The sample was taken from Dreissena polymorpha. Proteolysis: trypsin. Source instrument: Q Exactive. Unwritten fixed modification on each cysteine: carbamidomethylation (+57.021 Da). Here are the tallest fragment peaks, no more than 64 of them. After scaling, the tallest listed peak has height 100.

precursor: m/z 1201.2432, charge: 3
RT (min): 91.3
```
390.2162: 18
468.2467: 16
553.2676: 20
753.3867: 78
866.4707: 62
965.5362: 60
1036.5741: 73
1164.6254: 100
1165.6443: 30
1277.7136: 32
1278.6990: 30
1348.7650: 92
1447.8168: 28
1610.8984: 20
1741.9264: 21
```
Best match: EKM[Oxidation]TQIM[Oxidation]FETFNCPAMYVAIQAVLSLYASGR (likely, 65%); alternatively EKMTQIM[Oxidation]FETFNCPAM[Oxidation]YVAIQAVLSLYASGR (unlikely, 10%); alternatively EKM[Oxidation]TQIMFETFNCPAM[Oxidation]YVAIQAVLSLYASGR (unlikely, 10%)
Peak annotations (best match):
553.2676  y5
753.3867  y7
866.4707  y8
965.5362  y9
1036.5741  y10
1164.6254  y11
1277.7136  y12
1348.7650  y13
1447.8168  y14
1610.8984  y15
1741.9264  y16